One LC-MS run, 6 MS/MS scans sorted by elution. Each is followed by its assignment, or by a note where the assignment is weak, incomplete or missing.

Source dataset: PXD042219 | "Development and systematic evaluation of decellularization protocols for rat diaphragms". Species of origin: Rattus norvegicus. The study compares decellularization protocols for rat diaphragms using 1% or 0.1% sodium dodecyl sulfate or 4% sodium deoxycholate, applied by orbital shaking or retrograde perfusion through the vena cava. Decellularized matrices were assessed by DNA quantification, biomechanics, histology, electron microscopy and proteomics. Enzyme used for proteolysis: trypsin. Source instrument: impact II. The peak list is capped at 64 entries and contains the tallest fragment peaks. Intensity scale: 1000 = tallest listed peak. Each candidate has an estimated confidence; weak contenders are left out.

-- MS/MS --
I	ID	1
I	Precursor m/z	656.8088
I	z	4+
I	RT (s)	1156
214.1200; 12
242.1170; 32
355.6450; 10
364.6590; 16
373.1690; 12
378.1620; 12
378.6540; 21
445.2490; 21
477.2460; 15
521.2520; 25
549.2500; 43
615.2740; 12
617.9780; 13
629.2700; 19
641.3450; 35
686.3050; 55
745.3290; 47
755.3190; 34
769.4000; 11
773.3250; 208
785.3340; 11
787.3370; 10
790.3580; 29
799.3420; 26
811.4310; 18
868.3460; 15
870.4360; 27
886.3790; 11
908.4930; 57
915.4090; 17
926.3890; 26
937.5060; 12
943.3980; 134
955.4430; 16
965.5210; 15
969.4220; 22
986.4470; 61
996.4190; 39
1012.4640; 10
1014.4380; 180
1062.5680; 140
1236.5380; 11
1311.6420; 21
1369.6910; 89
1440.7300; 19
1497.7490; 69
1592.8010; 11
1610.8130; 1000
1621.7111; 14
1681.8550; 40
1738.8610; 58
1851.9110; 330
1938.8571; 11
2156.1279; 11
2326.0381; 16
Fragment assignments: 214.12 (y5-H2O++) | 242.12 (int. P[Oxidation]GA) | 378.16 (b8-H2O++) | 378.65 (b8-NH3++) | 445.25 (y5) | 549.25 (int. P[Oxidation]GAP[Oxidation]GH) | 617.98 (y21+++) | 629.27 (b6) | 686.31 (b7) | 745.33 (a8) | 755.32 (b8-H2O) | 773.33 (b8) | 811.43 (y9) | 868.35 (b9-H2O) | 886.38 (b9) | 908.49 (y10) | 943.40 (b10) | 965.52 (y11) | 996.42 (b11-H2O) | 1014.44 (b11) | 1062.57 (y12) | 1369.69 (y15) | 1440.73 (y16) | 1497.75 (y17) | 1592.80 (y18-H2O) | 1610.81 (y18) | 1681.86 (y19) | 1738.86 (y20) | 1851.91 (y21)
Likeliest peptide: GDRGENGSP[Oxidation]GAP[Oxidation]GAP[Oxidation]GHPGPP[Oxidation]GPVGPSGK
Match probability: 0.35
Other candidates: none of these (confidence 0.65)

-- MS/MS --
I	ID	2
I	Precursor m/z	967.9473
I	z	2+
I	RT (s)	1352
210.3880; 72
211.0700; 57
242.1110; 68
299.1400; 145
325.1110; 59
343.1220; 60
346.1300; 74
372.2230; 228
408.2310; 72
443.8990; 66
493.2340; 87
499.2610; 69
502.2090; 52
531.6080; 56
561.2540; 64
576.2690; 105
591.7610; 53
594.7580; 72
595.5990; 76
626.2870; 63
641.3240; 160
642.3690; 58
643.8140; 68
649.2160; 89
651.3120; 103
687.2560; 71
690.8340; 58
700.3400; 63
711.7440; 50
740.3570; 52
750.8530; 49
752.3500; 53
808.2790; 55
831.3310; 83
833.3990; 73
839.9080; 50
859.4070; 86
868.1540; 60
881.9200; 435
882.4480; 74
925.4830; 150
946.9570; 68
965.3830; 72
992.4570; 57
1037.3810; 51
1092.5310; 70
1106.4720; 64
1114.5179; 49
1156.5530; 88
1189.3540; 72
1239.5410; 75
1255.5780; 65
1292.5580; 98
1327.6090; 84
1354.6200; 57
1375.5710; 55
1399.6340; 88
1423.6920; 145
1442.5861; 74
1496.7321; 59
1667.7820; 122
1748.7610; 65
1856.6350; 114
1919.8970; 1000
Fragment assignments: 242.11 (a3) | 372.22 (y4) | 690.83 (y16-H2O++) | 833.40 (y19++) | 881.92 (y20++) | 925.48 (y10) | 1156.55 (y13) | 1327.61 (y15)
Likeliest peptide: DGPP[Oxidation]GPAGNSGSP[Oxidation]GNP[Oxidation]GVAGPK
Match probability: 0.35
Other candidates: none of these (confidence 0.65)

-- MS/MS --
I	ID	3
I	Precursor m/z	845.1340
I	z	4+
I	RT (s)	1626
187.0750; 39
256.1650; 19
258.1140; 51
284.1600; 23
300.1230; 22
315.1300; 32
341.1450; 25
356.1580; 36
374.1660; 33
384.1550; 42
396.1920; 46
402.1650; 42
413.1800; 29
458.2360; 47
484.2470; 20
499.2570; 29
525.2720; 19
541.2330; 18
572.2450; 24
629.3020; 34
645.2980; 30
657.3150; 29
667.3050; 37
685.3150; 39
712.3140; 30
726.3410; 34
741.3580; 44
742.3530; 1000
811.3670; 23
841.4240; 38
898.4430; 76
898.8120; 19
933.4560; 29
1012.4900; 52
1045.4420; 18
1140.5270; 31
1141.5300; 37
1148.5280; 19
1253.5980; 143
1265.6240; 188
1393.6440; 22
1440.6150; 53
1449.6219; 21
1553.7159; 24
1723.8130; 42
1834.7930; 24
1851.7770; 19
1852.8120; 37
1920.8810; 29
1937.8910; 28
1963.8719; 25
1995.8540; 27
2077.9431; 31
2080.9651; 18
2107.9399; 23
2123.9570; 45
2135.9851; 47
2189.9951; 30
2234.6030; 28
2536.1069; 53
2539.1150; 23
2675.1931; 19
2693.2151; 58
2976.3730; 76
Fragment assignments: 187.08 (b2) | 258.11 (b3) | 284.16 (int. P[Oxidation]GI) | 300.12 (int. P[Oxidation]GE) | 315.13 (b4) | 356.16 (int. P[Oxidation]GAN) | 374.17 (a5) | 384.16 (b5-H2O) | 402.17 (b5) | 413.18 (int. P[Oxidation]GANG) | 458.24 (y4) | 572.25 (b7) | 629.30 (y6) | 667.31 (b8-H2O) | 685.32 (b8) | 742.35 (y7) | 811.37 (y17-H2O++) | 841.42 (y8) | 898.44 (y9) | 1012.49 (y10) | 1140.53 (y12) | 1141.53 (y12 M+1) | 1253.60 (y13) | 1920.88 (b21-H2O) | 2107.94 (b23-NH3) | 2675.19 (y28-H2O) | 2693.22 (y28) | 2976.37 (y31)
Likeliest peptide: GEAGSP[Oxidation]GIP[Oxidation]GPKGEDGKDGSP[Oxidation]GEP[Oxidation]GANGVP[Oxidation]GNPGER
Match probability: 0.35
Other candidates: none of these (confidence 0.65)

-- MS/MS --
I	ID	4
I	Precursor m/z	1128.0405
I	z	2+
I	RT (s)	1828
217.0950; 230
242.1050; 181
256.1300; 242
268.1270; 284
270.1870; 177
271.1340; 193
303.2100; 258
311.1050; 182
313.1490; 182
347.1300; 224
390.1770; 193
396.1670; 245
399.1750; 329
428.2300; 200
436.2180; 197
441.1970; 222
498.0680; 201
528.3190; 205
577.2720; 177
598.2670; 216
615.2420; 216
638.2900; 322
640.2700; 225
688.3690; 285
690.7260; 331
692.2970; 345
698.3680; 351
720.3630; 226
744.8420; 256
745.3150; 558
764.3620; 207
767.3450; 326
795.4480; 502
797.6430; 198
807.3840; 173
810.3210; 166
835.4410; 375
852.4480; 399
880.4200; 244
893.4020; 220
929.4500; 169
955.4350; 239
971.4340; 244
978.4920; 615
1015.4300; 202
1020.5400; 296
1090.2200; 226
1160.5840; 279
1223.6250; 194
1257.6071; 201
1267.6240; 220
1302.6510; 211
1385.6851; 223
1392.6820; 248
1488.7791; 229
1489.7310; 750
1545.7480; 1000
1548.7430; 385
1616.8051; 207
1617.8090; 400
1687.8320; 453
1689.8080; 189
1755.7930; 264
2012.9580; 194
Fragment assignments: 268.13 (int. GPP[Oxidation]) | 313.15 (int. P[Oxidation]GAA) | 436.22 (int. PAGPP[Oxidation]) | 528.32 (y5) | 692.30 (b9-H2O) | 767.35 (b10) | 795.45 (y8) | 835.44 (y9-NH3) | 852.45 (y9) | 929.45 (y22++) | 1020.54 (y11) | 1545.75 (y18) | 1616.81 (y19) | 1617.81 (y19 M+1) | 1687.83 (y20)
Likeliest peptide: GEGGPP[Oxidation]GAAGPP[Oxidation]GGSGPAGPP[Oxidation]GPQGVK
Match probability: 0.35
Other candidates: none of these (confidence 0.65)

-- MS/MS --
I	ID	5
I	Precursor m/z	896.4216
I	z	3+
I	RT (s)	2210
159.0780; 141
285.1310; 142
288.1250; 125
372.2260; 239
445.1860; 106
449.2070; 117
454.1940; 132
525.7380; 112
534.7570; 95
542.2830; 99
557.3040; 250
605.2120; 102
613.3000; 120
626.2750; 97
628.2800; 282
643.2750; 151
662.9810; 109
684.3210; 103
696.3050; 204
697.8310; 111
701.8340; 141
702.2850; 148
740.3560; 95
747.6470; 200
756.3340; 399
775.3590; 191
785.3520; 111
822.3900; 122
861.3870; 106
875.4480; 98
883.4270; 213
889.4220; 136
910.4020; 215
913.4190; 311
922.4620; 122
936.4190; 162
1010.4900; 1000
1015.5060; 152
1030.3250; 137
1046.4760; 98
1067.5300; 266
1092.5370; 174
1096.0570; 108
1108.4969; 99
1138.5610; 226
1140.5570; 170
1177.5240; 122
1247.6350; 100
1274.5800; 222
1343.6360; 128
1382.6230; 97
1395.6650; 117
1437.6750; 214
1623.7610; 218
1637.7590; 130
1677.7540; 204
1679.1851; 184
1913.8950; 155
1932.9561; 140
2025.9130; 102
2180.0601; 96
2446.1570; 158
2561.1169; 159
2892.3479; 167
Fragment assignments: 372.23 (y4) | 454.19 (int. PP[Oxidation]GAD) | 525.74 (y12-NH3++) | 557.30 (y6) | 701.83 (b16++) | 756.33 (b8) | 775.36 (b17++) | 889.42 (y20++) | 910.40 (b10) | 1010.49 (y11) | 1067.53 (y12) | 1138.56 (y13) | 1177.52 (b13) | 1274.58 (b14) | 1395.67 (y16-H2O) | 1677.75 (b19) | 1913.90 (y22-H2O) | 2446.16 (y27)
Likeliest peptide: GAP[Oxidation]GDRGEPGPP[Oxidation]GPAGFAGPP[Oxidation]GADGQPGAK
Match probability: 0.35
Other candidates: none of these (confidence 0.65)

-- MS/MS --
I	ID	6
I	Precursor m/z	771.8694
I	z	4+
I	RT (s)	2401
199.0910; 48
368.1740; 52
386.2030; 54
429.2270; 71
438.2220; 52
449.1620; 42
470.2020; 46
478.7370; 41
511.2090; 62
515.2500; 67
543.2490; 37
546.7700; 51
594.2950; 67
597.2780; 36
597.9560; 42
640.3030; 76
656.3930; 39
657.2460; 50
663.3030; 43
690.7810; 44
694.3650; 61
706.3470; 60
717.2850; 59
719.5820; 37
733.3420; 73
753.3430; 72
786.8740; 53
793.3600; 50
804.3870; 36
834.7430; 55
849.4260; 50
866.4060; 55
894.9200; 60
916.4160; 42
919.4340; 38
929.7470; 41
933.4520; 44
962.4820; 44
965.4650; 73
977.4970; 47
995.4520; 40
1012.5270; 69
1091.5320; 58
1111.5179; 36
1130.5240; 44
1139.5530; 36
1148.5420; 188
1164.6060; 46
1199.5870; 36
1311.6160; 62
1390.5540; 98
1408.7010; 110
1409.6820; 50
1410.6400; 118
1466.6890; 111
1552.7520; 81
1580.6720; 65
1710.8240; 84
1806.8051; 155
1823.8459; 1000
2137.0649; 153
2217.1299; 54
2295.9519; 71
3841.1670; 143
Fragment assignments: 511.21 (b6) | 733.34 (y15++) | 793.36 (b9) | 1012.53 (y10) | 1091.53 (b12) | 1130.52 (b13-H2O) | 1148.54 (b13) | 1311.62 (y13) | 1408.70 (y14) | 1552.75 (y16) | 1710.82 (y18) | 1806.81 (y19-NH3) | 1823.85 (y19) | 2217.13 (y23-H2O)
Likeliest peptide: GDAGPP[Oxidation]GPQGLQGIP[Oxidation]GTSGPP[Oxidation]GENGKP[Oxidation]GEP[Oxidation]GPK
Match probability: 0.30
Other candidates: none of these (confidence 0.70)